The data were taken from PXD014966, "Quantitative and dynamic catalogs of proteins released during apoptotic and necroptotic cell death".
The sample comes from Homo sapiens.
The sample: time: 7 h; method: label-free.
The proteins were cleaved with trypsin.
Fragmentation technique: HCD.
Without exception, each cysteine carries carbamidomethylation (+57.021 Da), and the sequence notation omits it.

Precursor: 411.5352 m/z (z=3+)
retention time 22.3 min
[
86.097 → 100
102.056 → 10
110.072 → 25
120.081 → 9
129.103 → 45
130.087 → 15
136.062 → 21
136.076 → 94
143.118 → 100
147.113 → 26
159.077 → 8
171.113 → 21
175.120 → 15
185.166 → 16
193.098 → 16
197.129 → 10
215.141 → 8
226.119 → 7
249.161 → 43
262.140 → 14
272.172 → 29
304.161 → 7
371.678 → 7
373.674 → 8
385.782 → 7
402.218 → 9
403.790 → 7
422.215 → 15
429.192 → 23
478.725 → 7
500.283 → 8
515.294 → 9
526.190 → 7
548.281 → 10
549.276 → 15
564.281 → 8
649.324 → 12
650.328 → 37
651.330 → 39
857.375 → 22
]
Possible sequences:
1) YIVN[Deamidated]GSHEANK, moderate, 70%
2) YIVNGSHEAN[Deamidated]K, very low, 20%
The peaks do not settle the modification site.
Protein's organism: Homo sapiens
Annotation (first sequence): immonium L/I 86.097, immonium Y 136.076, y1-18 129.103, a2 249.161, y1 147.113, immonium H 110.072, y8(2+) 429.192, y8 857.375, y1-17 130.087, immonium E 102.056, y7(2+) 371.678, y9(2+) 478.725